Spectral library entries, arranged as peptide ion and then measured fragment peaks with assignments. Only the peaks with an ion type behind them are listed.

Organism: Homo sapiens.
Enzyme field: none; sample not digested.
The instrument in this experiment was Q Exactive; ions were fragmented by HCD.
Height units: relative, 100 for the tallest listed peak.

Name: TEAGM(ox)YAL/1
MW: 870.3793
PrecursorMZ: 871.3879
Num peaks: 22
86.097 56 immonium L/I
231.098 27 b2
276.101 85 internal AGM(ox)
302.137 21 b3
359.155 33 b4
366.202 24 y3
368.127 47 internal GM(ox)Y
382.142 35 internal M(ox)YA
405.145 20 internal EAGM(ox)
439.163 91 internal AGM(ox)Y
442.194 35 b5-64
488.181 100 b5-18
506.193 72 b5
513.238 27 y4
605.253 47 b6-64
641.261 56 a6
651.245 78 b6-18
669.256 42 b6
676.292 66 b7-64
722.280 65 b7-18
740.287 38 b7
807.385 29 precursor-64
Chance of being right: 99%

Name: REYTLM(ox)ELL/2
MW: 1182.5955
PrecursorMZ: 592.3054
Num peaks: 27
84.045 5 immonium E-18
86.097 100 immonium L/I
102.055 13 immonium E
132.102 22 y1
136.076 5 immonium Y
197.129 3 internal TL-18
215.139 6 internal TL
243.135 3 internal EL
245.186 10 y2
259.074 4 internal M(ox)E-18
277.085 16 internal M(ox)E
323.172 2 b5-18^2
390.169 5 internal LM(ox)E
396.689 3 b6-18^2
405.694 18 b6^2
449.215 2 b3
461.213 3 b7-18^2
470.216 7 b7^2
550.263 6 b4
635.355 3 a5
663.345 33 b5
746.387 2 b6-64
810.378 17 b6
875.421 8 b7-64
911.429 7 a7
939.425 65 b7
1052.512 10 b8
Chance of being right: 99%